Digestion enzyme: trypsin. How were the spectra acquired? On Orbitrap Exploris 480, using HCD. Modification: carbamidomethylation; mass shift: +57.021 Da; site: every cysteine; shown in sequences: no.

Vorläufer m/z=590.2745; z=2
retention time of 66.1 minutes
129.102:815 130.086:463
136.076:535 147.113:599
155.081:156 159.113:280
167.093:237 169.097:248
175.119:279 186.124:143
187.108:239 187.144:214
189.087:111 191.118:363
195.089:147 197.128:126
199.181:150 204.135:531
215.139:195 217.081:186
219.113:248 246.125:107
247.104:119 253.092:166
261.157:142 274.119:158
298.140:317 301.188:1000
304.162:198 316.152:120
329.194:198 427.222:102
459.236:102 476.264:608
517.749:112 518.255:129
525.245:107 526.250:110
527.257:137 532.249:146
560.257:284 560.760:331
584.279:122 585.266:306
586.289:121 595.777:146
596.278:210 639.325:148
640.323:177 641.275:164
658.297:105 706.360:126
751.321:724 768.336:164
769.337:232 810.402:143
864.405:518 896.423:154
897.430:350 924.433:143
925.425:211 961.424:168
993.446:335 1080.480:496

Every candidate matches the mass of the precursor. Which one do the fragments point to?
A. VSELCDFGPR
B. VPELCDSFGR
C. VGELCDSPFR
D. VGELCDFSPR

Result: A, VSELCDFGPR.

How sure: almost certain
Matched peaks:
a2: 159.113
b2-H2O: 169.097
y1: 175.119
b2: 187.108
b3-H2O: 298.140
b3: 316.152
y3: 329.194
y4-NH3: 459.236
y4: 476.264
y6: 751.321
y7: 864.405
y8: 993.446
y9: 1080.480